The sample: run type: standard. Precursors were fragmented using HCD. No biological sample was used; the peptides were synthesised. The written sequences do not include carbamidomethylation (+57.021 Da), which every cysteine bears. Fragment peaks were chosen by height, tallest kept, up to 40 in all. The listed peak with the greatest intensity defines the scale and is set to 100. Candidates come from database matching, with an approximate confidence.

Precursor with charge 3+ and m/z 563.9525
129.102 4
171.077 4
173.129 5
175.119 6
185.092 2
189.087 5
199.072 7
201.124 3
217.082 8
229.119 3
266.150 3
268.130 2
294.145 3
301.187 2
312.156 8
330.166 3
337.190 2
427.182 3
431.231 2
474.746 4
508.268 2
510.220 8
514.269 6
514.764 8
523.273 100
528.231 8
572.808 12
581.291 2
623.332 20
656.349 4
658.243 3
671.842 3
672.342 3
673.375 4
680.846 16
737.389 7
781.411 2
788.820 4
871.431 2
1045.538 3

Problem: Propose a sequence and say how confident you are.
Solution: ESLDTVPSTSPSSARR (confidence 99%)

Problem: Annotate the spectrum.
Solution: 173.129 = SL-CO internal; 175.119 = y1+; 185.092 = PS internal; 189.087 = a2+; 199.072 = b2-H2O+; 201.124 = SL internal; 217.082 = b2+; 229.119 = LD internal; 312.156 = b3-H2O+; 330.166 = b3+; 337.190 = y6++; 427.182 = b4-H2O+; 431.231 = y8++; 474.746 = y9++; 514.269 = y10-H2O++; 514.764 = y10-NH3++; 523.273 = y10++; 528.231 = b5-H2O+; 572.808 = y11++; 623.332 = y12++; 656.349 = y6-NH3+; 671.842 = y13-H2O++; 672.342 = y13-H2O++ iso1; 673.375 = y6+; 680.846 = y13++; 737.389 = y14++; 1045.538 = y10+

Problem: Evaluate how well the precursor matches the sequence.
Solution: Calculation gives m/z 563.9516, hence an error of +1.6 ppm.

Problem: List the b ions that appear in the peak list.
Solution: b2 and b3.

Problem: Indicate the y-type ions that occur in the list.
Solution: y1, y6, y8, y9, y10, y11, y12, y13 and y14.

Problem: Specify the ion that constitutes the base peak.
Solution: Ion: y10++. m/z: 523.273. Corresponds to the last 10 residues (PSTSPSSARR), charge 2+.